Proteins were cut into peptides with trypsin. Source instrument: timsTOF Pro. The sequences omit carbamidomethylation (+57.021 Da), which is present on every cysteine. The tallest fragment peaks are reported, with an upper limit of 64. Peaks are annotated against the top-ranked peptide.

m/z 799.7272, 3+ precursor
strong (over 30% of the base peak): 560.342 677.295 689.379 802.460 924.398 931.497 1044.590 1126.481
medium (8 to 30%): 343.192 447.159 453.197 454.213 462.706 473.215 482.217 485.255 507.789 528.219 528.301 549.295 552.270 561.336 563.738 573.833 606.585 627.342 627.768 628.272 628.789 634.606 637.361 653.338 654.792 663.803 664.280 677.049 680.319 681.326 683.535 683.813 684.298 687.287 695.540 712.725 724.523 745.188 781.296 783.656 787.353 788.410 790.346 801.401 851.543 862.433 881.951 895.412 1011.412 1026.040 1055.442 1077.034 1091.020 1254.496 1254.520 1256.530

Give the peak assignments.
y5+ 560.342 | y6+ 689.379 | y7+ 802.460 | y8+ 931.497 | y9+ 1044.590 | b4+ 453.197 | b5+ 552.270 | b6+ 680.319 | b8+ 924.398 | b8++ 462.706 | b9+ 1055.442 | b9++ 528.219 | b10+ 1126.481 | b10++ 563.738 | b11+ 1254.520 | b11++ 627.768 | b12++ 677.295 | y11-H2O++ 627.342 | TQL internal 343.192 | LELE internal 485.255 | b11++ 13C 628.272

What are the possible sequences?
DSHLVQEDMAQVLELETQLAK [99%]

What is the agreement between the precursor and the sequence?
Taking 799.7371 as the calculated m/z, the error equals -12.3 ppm.

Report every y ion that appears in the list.
y5, y6, y7, y8 and y9.